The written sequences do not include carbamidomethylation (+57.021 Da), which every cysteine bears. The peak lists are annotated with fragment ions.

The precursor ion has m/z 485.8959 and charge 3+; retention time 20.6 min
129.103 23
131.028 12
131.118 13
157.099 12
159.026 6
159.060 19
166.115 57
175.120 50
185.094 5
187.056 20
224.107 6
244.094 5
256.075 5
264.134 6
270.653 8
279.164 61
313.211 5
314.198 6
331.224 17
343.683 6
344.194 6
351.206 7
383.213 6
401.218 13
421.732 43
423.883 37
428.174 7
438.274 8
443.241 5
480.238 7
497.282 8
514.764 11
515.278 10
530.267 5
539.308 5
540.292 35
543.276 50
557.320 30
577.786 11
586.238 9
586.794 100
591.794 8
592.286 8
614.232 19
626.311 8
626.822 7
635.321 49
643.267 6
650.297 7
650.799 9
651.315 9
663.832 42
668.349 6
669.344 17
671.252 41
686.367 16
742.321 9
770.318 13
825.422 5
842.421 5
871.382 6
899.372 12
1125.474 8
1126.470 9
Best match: unidentified

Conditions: Sample source (organism): Mus musculus. Sample details: strain: RAW 264.7; material: histones from macrophage cell nuclei; extract: acid extraction, chemical acetylation with 13C4,D6-acetic anhydride, tryptic digest; method: nano-LC-MS/MS, Orbitrap, DDA with inclusion list. Peptides were produced with trypsin as the protease. Precursor fragmentation: HCD.